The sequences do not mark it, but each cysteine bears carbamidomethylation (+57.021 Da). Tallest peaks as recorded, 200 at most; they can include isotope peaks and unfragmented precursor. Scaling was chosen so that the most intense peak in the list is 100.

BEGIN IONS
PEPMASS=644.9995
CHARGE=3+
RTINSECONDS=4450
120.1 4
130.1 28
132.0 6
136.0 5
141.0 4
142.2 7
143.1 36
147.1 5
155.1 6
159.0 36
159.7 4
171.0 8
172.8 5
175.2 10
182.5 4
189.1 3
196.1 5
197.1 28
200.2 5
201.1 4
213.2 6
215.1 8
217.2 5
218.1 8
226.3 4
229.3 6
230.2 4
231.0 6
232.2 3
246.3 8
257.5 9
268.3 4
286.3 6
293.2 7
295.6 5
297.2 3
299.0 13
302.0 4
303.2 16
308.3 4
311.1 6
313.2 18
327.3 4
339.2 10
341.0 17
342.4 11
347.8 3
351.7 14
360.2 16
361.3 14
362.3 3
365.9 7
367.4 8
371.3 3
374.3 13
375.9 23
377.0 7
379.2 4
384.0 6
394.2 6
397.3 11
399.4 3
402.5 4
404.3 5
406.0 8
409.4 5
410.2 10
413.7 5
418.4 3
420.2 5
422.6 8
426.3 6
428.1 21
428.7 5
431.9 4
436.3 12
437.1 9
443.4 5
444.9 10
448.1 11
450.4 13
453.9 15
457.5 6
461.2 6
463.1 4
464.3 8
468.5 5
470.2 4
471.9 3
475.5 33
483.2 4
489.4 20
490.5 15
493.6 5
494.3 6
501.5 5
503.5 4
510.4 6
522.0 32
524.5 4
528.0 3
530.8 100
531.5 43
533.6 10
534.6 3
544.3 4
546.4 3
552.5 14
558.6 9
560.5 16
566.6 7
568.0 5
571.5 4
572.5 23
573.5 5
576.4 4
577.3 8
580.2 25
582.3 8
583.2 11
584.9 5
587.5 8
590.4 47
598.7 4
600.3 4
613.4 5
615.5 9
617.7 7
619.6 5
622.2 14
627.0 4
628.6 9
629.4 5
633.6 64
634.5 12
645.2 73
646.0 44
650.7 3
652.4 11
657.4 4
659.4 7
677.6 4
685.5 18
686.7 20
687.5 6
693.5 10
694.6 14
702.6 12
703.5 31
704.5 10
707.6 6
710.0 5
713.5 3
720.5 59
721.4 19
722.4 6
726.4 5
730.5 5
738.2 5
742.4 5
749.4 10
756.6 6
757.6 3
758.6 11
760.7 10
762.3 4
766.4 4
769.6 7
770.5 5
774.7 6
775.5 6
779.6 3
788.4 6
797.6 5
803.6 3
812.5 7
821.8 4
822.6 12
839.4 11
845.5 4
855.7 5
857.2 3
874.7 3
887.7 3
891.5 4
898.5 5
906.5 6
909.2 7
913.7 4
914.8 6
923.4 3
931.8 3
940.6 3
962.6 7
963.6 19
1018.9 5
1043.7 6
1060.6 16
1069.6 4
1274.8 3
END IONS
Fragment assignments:
a2+: 143.1
imm. W: 159.0
y1+: 175.2
y2+: 246.3
b3+: 268.3
y3+: 303.2
b4+: 367.4
y4+: 374.3
y9++: 453.9
y5+: 475.5
y11-H2O++: 522.0
y11++: 530.8
y6+: 576.4
y12++: 587.5
y7-H2O+: 615.5
y7+: 633.6
y7+ isotope: 634.5
b6+: 659.4
y14++ or y8-H2O+: 702.6
y8-NH3+: 703.5
y8-NH3+ isotope: 704.5
y8+: 720.5
y8+ isotope: 721.4
b7+: 760.7
y10+: 963.6
y11+: 1060.6
y13+: 1274.8
Best candidate: AVPVYETIPGWSGTTAGAR
Match confidence: very strong
Mods: none; Precursor error: +1.3 ppm; Measured neutral mass: 1931.977 Da; Order not fixed by the main ion series: A1-P3, Y5-E6

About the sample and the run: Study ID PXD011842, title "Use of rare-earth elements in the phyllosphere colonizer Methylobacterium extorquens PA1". The sample was sourced from Methylorubrum extorquens PA1. Conditions of this sample: strain: PA1; material: bacterial cells. Proteins were subjected to digestion with trypsin. Recorded with HCD fragmentation (instrument: Orbitrap Fusion). Fragments were measured at unit resolution, so match them within 0.5 m/z.